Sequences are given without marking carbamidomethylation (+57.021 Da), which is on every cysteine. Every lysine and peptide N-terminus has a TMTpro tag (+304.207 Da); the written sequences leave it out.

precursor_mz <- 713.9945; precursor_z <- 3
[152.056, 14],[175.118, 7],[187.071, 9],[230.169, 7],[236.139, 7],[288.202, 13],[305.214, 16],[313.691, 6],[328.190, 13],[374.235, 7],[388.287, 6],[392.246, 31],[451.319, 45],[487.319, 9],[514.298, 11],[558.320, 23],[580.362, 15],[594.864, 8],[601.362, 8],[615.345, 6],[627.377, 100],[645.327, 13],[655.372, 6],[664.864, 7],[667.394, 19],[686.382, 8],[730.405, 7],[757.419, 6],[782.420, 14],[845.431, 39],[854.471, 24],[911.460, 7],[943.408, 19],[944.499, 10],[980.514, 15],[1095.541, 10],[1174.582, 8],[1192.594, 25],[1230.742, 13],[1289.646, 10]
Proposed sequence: SPS[+79.9663]PPPDGS[+79.9663]PAATPEIR
How sure: probable, 95%
Mods: phosphorylation on S3 and phosphorylation on S9
Elemental formula: C80[13C]7H141N21[15N]2O35P2
Precursor error: +0.3 ppm
Share of listed intensity explained: 36%
Cleavages seen: 8 of 16
Protein's organism: Mus musculus
Stretches of unproven order: P2-S9, P14-E15
Peak identities: 392.246 [b1], 1192.594 [y12-H3PO4], 854.471 [y8], 558.320 [b3-H3PO4], 305.214 [cleaved tag], 980.514 [y10-H3PO4], 288.202 [y2], 645.327 [y13-H3PO4^2+], 514.298 [y4], 1289.646 [y13-H3PO4], 1095.541 [y11-H3PO4], 686.382 [y6], 175.118 [y1], 757.419 [y7], 655.372 [b4-H3PO4], 615.345 [y5]

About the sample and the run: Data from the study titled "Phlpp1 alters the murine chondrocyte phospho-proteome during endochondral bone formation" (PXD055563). Biological source: Mus musculus. Conditions of this sample: material: chondrocytes; extract: phosphopeptide enriched (Fe-NTA); fraction: 01. Digestion protease: trypsin. Spectra from Orbitrap Fusion Lumos.